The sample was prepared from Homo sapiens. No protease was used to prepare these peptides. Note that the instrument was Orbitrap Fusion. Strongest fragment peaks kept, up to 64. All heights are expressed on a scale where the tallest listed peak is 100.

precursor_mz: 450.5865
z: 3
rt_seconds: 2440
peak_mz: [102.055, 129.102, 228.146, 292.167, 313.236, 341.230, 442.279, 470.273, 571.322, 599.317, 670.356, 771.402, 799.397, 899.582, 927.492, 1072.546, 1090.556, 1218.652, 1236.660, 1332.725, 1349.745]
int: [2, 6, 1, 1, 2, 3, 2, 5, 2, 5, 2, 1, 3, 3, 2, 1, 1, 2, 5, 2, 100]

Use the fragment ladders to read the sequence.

The precursor ion (m/z 450.5865, charge 3+) has a neutral mass of 1348.738 Da.

For the b series, read from the N-terminus and start from a proton (1.007):
b2 228.146: +227.139 = a gap that fits A + R, or L/I + N, or Q + V (order open)
b3 341.230: +113.084 = L/I
b4 470.273: +129.043 = E
b5 599.317: +129.044 = E
b6 670.356: +71.039 = A
b7 799.397: +129.041 = E
b8 927.492: +128.095 = K
b9 1090.556: +163.064 = Y
b10 1218.652: +128.096 = K
From: last b ion; to: whole peptide (MH+ - H2O); difference: 113.08 = L/I

Together the steps give <gap 227.139>LEEAEKYKL, with each open stretch written as its mass. L = Leu or Ile.

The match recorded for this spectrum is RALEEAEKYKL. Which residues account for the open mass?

RA accounts for the 227.139 gap (calc. 227.138).
Total: 1348.735 Da calculated, 1348.738 Da from the precursor.

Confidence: 0.99
Marked peaks: 228.146 -> b2, 341.230 -> b3, 470.273 -> b4, 599.317 -> b5, 670.356 -> b6, 799.397 -> b7, 927.492 -> b8, 1090.556 -> b9, 1218.652 -> b10, 1072.546 -> b9-H2O, 313.236 -> a3, 442.279 -> a4, 571.322 -> a5, 771.402 -> a7, 1349.745 -> precursor, 102.055 -> imm. E